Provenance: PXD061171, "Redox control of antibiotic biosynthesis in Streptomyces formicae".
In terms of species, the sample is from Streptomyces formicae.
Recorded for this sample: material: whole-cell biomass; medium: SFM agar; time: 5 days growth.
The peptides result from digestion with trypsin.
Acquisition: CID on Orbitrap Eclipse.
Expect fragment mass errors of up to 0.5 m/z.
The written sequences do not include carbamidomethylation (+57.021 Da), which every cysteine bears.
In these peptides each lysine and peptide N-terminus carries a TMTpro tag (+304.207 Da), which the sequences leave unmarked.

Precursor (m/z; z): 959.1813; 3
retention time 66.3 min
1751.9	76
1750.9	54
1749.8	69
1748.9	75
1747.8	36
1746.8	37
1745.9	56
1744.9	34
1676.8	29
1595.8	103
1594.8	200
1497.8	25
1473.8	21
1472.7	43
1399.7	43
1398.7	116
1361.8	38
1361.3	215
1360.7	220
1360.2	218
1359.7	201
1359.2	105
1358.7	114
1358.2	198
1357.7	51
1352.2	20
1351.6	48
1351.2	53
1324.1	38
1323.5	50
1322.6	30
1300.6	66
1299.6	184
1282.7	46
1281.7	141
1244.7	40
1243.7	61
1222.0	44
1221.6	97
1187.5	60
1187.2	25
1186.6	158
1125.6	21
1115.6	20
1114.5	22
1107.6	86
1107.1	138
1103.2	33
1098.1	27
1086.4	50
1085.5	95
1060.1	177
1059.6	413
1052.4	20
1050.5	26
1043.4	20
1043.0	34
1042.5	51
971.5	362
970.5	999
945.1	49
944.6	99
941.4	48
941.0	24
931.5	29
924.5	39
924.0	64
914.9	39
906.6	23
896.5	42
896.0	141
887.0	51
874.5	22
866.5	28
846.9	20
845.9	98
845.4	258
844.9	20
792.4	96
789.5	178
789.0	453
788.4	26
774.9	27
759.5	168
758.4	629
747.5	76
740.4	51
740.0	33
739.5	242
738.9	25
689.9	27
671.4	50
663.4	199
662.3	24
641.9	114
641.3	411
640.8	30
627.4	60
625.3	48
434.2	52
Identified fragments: 671.4 y7; 758.4 y8; 970.5 y10; 1085.5 y11; 1186.6 y12; 1299.6 y13; 1398.7 y14; 1497.8 y15; 1594.8 y16; 1042.5 y18^2+; 1107.1 y19^2+; 1221.6 y22^2+; 434.2 b1; 663.4 b4; 792.4 b5; 1281.7 b7; 641.3 b7^2+; 739.5 b9^2+; 789.0 b10^2+; 845.4 b11^2+; 896.0 b12^2+; 1059.6 b15^2+; 1103.2 b16^2+; 1187.2 b18^2+; 1360.7 b8-H2O; 944.6 b13-H2O^2+; 759.5 y8 isotope; 971.5 y10 isotope; 1086.4 y11 isotope; 1300.6 y13 isotope; 1399.7 y14 isotope; 1595.8 y16 isotope
Hits: {"EGGDEGKPVVLTDPDSPAGSALR": 0.99}
Molecular formula: C111[13C]14H205N29[15N]4O43
Theoretical neutral mass: 2874.5220 Da
Mass error: +0.0 ppm
Bonds covered: 13 of 22
Organism: Streptomyces formicae
Stretches of unproven order: G2-D4, G6-K7, P14-D15, P17-A18, G19-R23